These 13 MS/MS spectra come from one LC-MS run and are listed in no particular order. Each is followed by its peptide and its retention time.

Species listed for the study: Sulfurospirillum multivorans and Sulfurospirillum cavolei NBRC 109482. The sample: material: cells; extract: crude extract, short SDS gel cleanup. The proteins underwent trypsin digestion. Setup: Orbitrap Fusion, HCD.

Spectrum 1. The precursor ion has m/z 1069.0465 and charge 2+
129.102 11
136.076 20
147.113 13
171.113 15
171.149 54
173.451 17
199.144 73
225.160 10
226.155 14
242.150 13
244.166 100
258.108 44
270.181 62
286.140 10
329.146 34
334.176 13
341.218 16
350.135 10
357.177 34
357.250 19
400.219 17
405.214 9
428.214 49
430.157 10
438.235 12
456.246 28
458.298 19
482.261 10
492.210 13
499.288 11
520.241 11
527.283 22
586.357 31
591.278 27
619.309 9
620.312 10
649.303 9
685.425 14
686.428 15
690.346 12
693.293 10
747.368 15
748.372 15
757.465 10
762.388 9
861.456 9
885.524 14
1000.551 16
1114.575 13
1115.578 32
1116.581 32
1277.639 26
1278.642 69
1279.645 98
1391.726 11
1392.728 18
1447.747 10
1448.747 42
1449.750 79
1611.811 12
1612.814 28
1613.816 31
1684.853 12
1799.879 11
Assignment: VVAADAYGIYDDQAVQTLPK - very high
Interpreted peaks:
y2+	244.166
b2+	199.144
b3+	270.181
a2+	171.149
int(AAD)	258.108
int(VAAD)	357.177
int(AADA)	329.146
y5+	586.357
b5+	456.246
y11+	1277.639
b6+	527.283
Y immonium	136.076
y4+	458.298
y3+	357.250
int(AVQT)	400.219
b4+	341.218
b8+	747.368
y6+	685.425
y2-H2O+	226.155
y10+	1114.575
y1+	147.113
int(YGI)	334.176
int(VAA)	242.150
b5-H2O+	438.235
b7+	690.346
y1-H2O+	129.102
a6+	499.288
y13+	1447.747
int(DAY)	350.135
int(DDQA)	430.157
int(AYGI)	405.214
Elution time: 59.8 minutes

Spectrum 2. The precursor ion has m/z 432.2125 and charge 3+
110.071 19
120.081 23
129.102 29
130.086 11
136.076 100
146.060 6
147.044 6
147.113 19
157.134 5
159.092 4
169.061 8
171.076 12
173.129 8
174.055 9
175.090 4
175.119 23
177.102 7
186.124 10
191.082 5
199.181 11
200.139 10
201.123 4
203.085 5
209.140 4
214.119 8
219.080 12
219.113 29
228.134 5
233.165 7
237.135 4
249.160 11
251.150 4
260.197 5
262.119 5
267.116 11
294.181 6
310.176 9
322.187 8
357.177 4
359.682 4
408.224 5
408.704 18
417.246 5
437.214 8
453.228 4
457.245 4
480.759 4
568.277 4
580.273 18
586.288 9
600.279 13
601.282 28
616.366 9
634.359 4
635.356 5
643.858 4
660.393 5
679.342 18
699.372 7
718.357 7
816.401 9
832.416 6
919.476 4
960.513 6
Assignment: YMALHVGDNFK - very high
Interpreted peaks:
Y immonium	136.076
y1-H2O+	129.102
F immonium	120.081
y1+	147.113
H immonium	110.071
y6+	679.342
y5+	580.273
y7++	408.704
y1-NH3+	130.086
a2+	267.116
y7+	816.401
int(ALH)	322.187
y2+	294.181
y3+	408.224
int(MALH)	453.228
Elution time: 43.0 minutes

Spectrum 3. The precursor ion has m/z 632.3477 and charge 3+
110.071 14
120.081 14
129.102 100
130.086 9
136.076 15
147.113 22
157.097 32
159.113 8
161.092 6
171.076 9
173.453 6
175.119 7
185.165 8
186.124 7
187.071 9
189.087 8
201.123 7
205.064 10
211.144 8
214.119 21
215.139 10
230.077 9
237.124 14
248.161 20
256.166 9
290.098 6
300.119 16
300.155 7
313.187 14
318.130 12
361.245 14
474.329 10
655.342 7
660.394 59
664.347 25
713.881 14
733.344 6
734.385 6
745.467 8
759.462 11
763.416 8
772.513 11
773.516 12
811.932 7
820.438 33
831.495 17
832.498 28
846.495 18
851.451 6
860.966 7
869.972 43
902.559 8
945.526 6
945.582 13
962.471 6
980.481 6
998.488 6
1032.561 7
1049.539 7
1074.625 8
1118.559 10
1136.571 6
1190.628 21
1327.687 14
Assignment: GVVNVVHGTGESVGEILTK - very high
Interpreted peaks:
a2+	129.102
y6+	660.394
y17++	869.972
y16++	820.438
b2+	157.097
y13++	664.347
y1+	147.113
y12+	1190.628
int(VN)	214.119
y2+	248.161
y8+	846.495
y14++	713.881
H immonium	110.071
int(VVN)	313.187
y3+	361.245
y13+	1327.687
y7+	759.462
int(LT)	215.139
b12-H2O+	1118.559
y4+	474.329
b3+	256.166
int(GE)	187.071
y1-NH3+	130.086
y15++	763.416
y17-H2O++	860.966
int(GEI)	300.155
y13-H2O++	655.342
y10+	1032.561
int(VN-CO)	186.124
y16-NH3++	811.932
b11+	1049.539
b12+	1136.571
Elution time: 54.2 minutes

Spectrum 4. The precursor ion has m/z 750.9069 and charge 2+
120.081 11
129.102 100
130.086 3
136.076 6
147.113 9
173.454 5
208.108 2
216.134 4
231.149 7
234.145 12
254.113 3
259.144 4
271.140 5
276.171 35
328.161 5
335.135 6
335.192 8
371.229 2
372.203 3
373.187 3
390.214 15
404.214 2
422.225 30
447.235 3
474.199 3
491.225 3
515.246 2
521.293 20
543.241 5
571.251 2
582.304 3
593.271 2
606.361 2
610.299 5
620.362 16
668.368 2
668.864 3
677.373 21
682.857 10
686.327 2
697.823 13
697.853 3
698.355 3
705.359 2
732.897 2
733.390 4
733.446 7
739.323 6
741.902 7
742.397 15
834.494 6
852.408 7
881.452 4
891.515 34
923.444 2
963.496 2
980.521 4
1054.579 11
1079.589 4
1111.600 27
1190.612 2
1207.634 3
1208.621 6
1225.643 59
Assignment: FKNGYGTIVVSTSK - very high
Interpreted peaks:
y1-H2O+	129.102
y12+	1225.643
b2+	276.171
y9+	891.515
y4+	422.225
y11+	1111.600
y13++	677.373
y5+	521.293
y6+	620.362
b3+	390.214
p-NH3++	742.397
y2+	234.145
y10+	1054.579
F immonium	120.081
y1+	147.113
y3+	335.192
p-H2O++	741.902
y7+	733.446
y8+	834.494
y12-NH3+	1208.621
int(NGY)	335.135
Y immonium	136.076
b5+	610.299
b8+	881.452
b10+	1079.589
y2-H2O+	216.134
b9+	980.521
b2-NH3+	259.144
y13-NH3++	668.864
a5+	582.304
y1-NH3+	130.086
y12-H2O+	1207.634
b3-H2O+	372.203
b3-NH3+	373.187
b4+	447.235
int(GTIV)	371.229
b5-NH3+	593.271
b9-NH3+	963.496
y13-H2O++	668.368
y4-H2O+	404.214
Elution time: 35.4 minutes

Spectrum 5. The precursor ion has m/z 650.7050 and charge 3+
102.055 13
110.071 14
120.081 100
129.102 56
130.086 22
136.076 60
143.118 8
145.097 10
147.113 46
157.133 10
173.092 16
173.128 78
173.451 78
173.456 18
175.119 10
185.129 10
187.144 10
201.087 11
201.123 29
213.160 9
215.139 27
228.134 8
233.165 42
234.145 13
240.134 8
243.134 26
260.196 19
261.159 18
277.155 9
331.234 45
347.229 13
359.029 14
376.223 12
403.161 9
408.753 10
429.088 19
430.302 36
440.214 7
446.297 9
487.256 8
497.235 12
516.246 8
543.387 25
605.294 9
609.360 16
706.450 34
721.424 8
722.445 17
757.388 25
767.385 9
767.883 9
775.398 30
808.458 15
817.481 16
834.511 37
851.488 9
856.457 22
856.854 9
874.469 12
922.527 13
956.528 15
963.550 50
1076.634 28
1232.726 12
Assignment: FLTADGLGVLEQYLVALK - very high
Interpreted peaks:
F immonium	120.081
Y immonium	136.076
y1-H2O+	129.102
y8+	963.550
y1+	147.113
y3+	331.234
a2+	233.165
y7+	834.511
y4+	430.302
y6+	706.450
b8+	775.398
y9+	1076.634
int(LT)	215.139
int(LE)	243.134
y5+	543.387
b8-H2O+	757.388
y1-NH3+	130.086
b9-H2O+	856.457
y2+	260.196
b2+	261.159
y7-NH3+	817.481
int(TA)	173.092
E immonium	102.055
int(YLV)	376.223
b9+	874.469
y11+	1232.726
int(TA-CO)	145.097
int(LT-CO)	187.144
int(AL)	185.129
int(AL-CO)	157.133
int(VL)	213.160
b6+	605.294
int(YL)	277.155
int(GLG)	228.134
Elution time: 102.3 minutes

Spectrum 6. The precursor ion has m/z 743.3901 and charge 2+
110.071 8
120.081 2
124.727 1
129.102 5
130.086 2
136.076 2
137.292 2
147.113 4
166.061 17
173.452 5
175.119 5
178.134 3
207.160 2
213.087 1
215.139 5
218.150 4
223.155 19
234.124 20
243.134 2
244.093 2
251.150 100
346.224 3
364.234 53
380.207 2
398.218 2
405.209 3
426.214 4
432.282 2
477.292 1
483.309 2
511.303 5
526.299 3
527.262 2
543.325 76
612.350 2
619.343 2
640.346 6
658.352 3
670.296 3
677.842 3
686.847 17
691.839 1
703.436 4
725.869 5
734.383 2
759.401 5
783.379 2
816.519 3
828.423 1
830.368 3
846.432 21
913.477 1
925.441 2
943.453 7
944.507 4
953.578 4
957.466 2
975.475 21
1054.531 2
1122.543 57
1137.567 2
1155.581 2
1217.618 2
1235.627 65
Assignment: LHLFESTDPASIR - very high
Interpreted peaks:
b2+	251.150
y5+	543.325
y11+	1235.627
y10+	1122.543
b3+	364.234
y9+	975.475
y8+	846.432
a2+	223.155
y12++	686.847
H immonium	110.071
b8+	943.453
b5+	640.346
b4+	511.303
y1+	175.119
y7+	759.401
y12-H2O++	677.842
b3-H2O+	346.224
y5-NH3+	526.299
y6+	658.352
p-H2O++	734.383
y11-H2O+	1217.618
y9-H2O+	957.466
F immonium	120.081
a4+	483.309
int(HLFE)	527.262
y7++	380.207
int(HLF)	398.218
a5+	612.350
b8-H2O+	925.441
b7+	828.423
int(DP)	213.087
Further peaks fit a co-eluting peptide: AAENFHITGITLAK, 2+, precursor 743.41. Ions: y1+ 147.113, y2+ 218.150, y4+ 432.282, b6+ 670.296, y7+ 703.436, b7+ 783.379, y8+ 816.519, y9+ 953.578, b10+ 1054.531, b11+ 1155.581
Elution time: 48.3 minutes

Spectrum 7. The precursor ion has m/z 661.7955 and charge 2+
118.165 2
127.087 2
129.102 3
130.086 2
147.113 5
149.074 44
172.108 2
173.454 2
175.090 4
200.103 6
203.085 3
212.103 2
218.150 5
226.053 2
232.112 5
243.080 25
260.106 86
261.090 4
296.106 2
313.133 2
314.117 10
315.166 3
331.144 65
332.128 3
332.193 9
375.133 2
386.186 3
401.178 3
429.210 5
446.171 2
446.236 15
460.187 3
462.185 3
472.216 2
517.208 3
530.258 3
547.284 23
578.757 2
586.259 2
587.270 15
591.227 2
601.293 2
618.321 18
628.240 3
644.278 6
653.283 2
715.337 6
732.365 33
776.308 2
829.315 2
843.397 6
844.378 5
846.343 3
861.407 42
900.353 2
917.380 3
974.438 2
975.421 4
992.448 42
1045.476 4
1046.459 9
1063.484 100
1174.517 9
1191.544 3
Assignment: MQAMENATNNAK - very high
Interpreted peaks:
y10+	1063.484
b2+	260.106
b3+	331.144
y9+	992.448
y8+	861.407
y7+	732.365
b2-NH3+	243.080
y5+	547.284
y6+	618.321
y4+	446.236
y11-H2O++	587.270
b3-NH3+	314.117
y10-NH3+	1046.459
y3+	332.193
y11-NH3+	1174.517
y8-H2O+	843.397
y7-NH3+	715.337
int(QA)	200.103
a2+	232.112
y2+	218.150
y8-NH3+	844.378
y4-NH3+	429.210
y1+	147.113
y10-H2O+	1045.476
y9-NH3+	975.421
int(ME)	261.090
int(AM-CO)	175.090
y5-NH3+	530.258
int(AM)	203.085
y11+	1191.544
int(NATN)	401.178
y1-H2O+	129.102
b4+	462.185
y3-NH3+	315.166
int(AME)	332.128
int(QAME)	460.187
int(QA-CO)	172.108
int(AMEN)	446.171
y6-NH3+	601.293
y9-H2O+	974.438
p-NH3++	653.283
y1-NH3+	130.086
int(MEN)	375.133
b7+	776.308
b5+	591.227
b3-H2O+	313.133
Elution time: 20.9 minutes

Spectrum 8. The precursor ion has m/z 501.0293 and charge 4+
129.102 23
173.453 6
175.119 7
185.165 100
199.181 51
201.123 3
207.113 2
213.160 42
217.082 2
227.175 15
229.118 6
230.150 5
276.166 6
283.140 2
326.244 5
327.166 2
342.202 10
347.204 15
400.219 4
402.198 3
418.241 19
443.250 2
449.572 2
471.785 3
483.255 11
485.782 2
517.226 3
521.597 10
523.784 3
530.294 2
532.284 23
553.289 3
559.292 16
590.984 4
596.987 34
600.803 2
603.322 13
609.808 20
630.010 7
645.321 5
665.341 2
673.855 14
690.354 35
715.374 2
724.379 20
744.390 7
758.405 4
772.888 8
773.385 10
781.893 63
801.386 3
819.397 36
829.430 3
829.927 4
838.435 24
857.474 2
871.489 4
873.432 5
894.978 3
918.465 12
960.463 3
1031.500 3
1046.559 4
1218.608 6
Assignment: LVLIDTKGDKVESANAATR - very high
Interpreted peaks:
a2+	185.165
y15++	781.893
int(LI-CO)	199.181
b2+	213.160
y8+	819.397
y7+	690.354
y17+++	596.987
y16++	838.435
y5+	532.284
y14++	724.379
y12++	609.808
y4+	418.241
y16+++	559.292
int(LI)	227.175
y3+	347.204
y13++	673.855
y6+	603.322
y9+	918.465
y14+++	483.255
y15-NH3++	773.385
int(LID)	342.202
y15+++	521.597
y15-H2O++	772.888
y18+++	630.010
y1+	175.119
y2+	276.166
y12+	1218.608
int(ID)	229.118
int(TK)	230.150
b3+	326.244
y16-NH3++	829.927
int(GDKV)	400.219
y10+	1046.559
y8-H2O+	801.386
y17++	894.978
y16-H2O++	829.430
y10++	523.784
int(DTKG)	402.198
int(ID-CO)	201.123
int(LIDT)	443.250
y14-H2O++	715.374
int(DT)	217.082
y13-NH3++	665.341
y12-H2O++	600.803
y13+++	449.572
Elution time: 36.6 minutes

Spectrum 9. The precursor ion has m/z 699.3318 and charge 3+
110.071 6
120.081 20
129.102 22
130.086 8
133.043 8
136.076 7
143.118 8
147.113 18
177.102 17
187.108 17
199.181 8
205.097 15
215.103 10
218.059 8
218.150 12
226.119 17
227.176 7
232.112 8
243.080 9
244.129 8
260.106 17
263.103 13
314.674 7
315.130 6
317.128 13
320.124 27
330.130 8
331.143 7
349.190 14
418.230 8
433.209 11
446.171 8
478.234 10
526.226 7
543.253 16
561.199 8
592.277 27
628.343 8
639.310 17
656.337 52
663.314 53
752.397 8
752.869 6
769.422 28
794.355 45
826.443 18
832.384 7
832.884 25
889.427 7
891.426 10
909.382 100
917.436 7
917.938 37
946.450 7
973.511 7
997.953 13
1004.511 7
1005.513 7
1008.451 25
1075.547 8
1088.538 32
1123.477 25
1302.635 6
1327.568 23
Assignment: DKQGNIIGFDVDMANEMAK - very high
Interpreted peaks:
y8+	909.382
y6+	663.314
b6+	656.337
y7+	794.355
b10+	1088.538
b7+	769.422
int(GFD)	320.124
y5+	592.277
y9+	1008.451
y10+	1123.477
y12+	1327.568
y1-H2O+	129.102
F immonium	120.081
y1+	147.113
b8+	826.443
int(GF-CO)	177.102
b2-H2O+	226.119
b6-NH3+	639.310
int(DV-CO)	187.108
b5+	543.253
int(GF)	205.097
y3+	349.190
int(FD)	263.103
y2+	218.150
int(IGFD)	433.209
y4+	478.234
int(DV)	215.103
y1-NH3+	130.086
int(II-CO)	199.181
b7-NH3+	752.397
int(MANE)	446.171
b2+	244.129
a6+	628.343
int(DVD)	330.130
int(II)	227.176
b5-NH3+	526.226
b9+	973.511
int(ANE)	315.130
b12+	1302.635
Further peaks fit a co-eluting peptide: VC[+57.0215]GIC[+57.0215]GYAHAIAC[+57.0215]IEAAEK, 3+, precursor 698.33. Ions: b2+ 260.106, b3+ 317.128, y4+ 418.230, y8+ 891.426, y9+ 1004.511, y10+ 1075.547
Elution time: 64.7 minutes

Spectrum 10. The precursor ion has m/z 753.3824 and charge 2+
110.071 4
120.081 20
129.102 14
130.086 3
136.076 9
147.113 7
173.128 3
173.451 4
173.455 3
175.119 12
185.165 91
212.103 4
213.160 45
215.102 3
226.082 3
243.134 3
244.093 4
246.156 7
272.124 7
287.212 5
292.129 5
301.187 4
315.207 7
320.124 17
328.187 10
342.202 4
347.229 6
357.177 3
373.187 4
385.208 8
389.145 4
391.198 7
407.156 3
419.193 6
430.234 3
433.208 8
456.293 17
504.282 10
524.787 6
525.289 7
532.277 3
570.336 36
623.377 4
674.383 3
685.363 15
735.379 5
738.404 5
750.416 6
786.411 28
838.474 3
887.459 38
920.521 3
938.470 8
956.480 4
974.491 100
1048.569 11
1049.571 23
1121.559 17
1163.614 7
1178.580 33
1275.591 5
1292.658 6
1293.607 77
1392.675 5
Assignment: IVDGFSTTDNPLAR - very high
Interpreted peaks:
y9+	974.491
a2+	185.165
y12+	1293.607
b2+	213.160
y8+	887.459
y5+	570.336
y11+	1178.580
y7+	786.411
F immonium	120.081
int(DGF)	320.124
y10+	1121.559
y4+	456.293
y6+	685.363
y1+	175.119
a5+	504.282
b3+	328.187
b4+	385.208
int(VDG)	272.124
y2+	246.156
int(VDGF)	419.193
y13+	1392.675
int(GFS)	292.129
y12-H2O+	1275.591
y9-H2O+	956.480
int(NP)	212.103
int(DGFS)	407.156
int(VD)	215.102
b5+	532.277
Elution time: 52.7 minutes

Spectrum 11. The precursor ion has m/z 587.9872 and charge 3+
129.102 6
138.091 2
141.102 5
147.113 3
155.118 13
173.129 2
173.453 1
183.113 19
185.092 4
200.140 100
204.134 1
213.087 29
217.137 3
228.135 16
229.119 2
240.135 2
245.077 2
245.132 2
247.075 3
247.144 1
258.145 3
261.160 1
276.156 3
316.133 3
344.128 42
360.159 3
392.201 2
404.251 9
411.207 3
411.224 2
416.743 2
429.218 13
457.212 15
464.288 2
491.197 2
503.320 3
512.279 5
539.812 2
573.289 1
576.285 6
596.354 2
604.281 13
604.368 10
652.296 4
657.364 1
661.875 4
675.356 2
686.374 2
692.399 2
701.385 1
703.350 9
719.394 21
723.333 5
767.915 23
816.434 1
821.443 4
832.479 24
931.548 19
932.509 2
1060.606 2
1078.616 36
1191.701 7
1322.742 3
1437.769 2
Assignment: NLPDMIFVIDTVKEK - very high
Interpreted peaks:
a2+	200.140
int(PDM)	344.128
y9+	1078.616
int(PD)	213.087
y7+	832.479
y13++	767.915
y6+	719.394
y8+	931.548
b2+	228.135
int(LPDM)	457.212
int(PDMIF)	604.281
y5+	604.368
int(PDMIFV)	703.350
y3+	404.251
y10+	1191.701
y1-H2O+	129.102
y13+++	512.279
int(PD-CO)	185.092
y11++	661.875
y2+	276.156
y4+	503.320
y11+	1322.742
y1+	147.113
int(DMI)	360.159
y2-H2O+	258.145
int(DM)	247.075
int(MI-CO)	217.137
y12+	1437.769
y9++	539.812
y7++	416.743
int(MIF)	392.201
int(MI)	245.132
y9-H2O+	1060.606
y10++	596.354
int(ID)	229.119
int(IF)	261.160
int(FV)	247.144
y6-H2O+	701.385
Elution time: 70.9 minutes

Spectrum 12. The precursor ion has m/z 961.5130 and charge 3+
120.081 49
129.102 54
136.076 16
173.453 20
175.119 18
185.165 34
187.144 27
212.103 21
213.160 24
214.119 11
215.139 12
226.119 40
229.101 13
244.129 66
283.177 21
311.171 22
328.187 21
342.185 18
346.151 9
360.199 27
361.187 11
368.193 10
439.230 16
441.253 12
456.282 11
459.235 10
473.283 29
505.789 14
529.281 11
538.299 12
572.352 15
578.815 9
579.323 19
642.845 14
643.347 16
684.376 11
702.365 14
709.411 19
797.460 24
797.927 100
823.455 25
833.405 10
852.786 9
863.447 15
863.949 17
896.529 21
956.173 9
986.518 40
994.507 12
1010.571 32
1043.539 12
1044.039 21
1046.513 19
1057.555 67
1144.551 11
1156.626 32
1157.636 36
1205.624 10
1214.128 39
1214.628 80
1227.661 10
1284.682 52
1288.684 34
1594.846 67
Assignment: VIDKPMIVNFMPGGVGAVAYNHVIGQR - very high
Interpreted peaks:
y16++	797.927
y23++ isotope	1214.628
y16+	1594.846
y9+	1057.555
int(DK)	244.129
y12+	1284.682
F immonium	120.081
y8+	986.518
y23++	1214.128
b10+	1157.636
a2+	185.165
b11+	1288.684
b9+	1010.571
y10+	1156.626
y4+	473.283
y3+	360.199
y7+	823.455
b7+	797.460
b2+	213.160
int(PGGV)	311.171
int(PGG)	212.103
b8+	896.529
b3+	328.187
y20++ isotope	1044.039
y6+	709.411
b10++	579.323
y1+	175.119
int(PMI)	342.185
b17++	863.949
int(PGGVGA)	439.230
y12++ isotope	643.347
Y immonium	136.076
y5+	572.352
y17++	863.447
int(PMIVNF)	702.365
b9++	505.789
y12++	642.845
int(PM)	229.101
int(PMIV)	441.253
y20++	1043.539
b6+	684.376
b4+	456.282
y9++	529.281
int(VN)	214.119
int(VNF)	361.187
b23++	1205.624
int(PGGVG)	368.193
y11+	1227.661
y10++	578.815
Elution time: 72.2 minutes

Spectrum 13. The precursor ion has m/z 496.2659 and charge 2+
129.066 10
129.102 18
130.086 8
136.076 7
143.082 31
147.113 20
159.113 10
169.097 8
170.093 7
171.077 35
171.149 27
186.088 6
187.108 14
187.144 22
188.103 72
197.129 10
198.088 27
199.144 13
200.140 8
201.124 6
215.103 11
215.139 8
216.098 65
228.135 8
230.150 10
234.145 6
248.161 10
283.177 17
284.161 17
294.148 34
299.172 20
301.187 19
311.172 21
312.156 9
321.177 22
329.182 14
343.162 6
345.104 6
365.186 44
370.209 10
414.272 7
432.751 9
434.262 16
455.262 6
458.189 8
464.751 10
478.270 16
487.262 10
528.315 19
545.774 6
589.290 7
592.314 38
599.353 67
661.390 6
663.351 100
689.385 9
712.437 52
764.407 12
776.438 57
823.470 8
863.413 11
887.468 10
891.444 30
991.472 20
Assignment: NTLANIAM[+15.9949]K - very high
Interpreted peaks:
y6+	663.351
a2+	188.103
y6-CH4SO+	599.353
b2+	216.098
y7+	776.438
y7-CH4SO+	712.437
y3+	365.186
y5+	592.314
y2+	294.148
b2-H2O+	198.088
int(TL-CO)	187.144
b3-H2O+	311.172
y1+	147.113
int(LAN)	299.172
y5-CH4SO+	528.315
a3+	301.187
y1-H2O+	129.102
y4+	478.270
b3+	329.182
y2-CH4SO+	230.150
p-H2O++	487.262
int(ANIA)	370.209
int(TL-H2O)	197.129
b3-NH3+	312.156
y1-NH3+	130.086
int(NI-CO)	200.140
int(NI)	228.135
int(TL)	215.139
y4-CH4SO+	414.272
int(AN)	186.088
Elution time: 26.8 minutes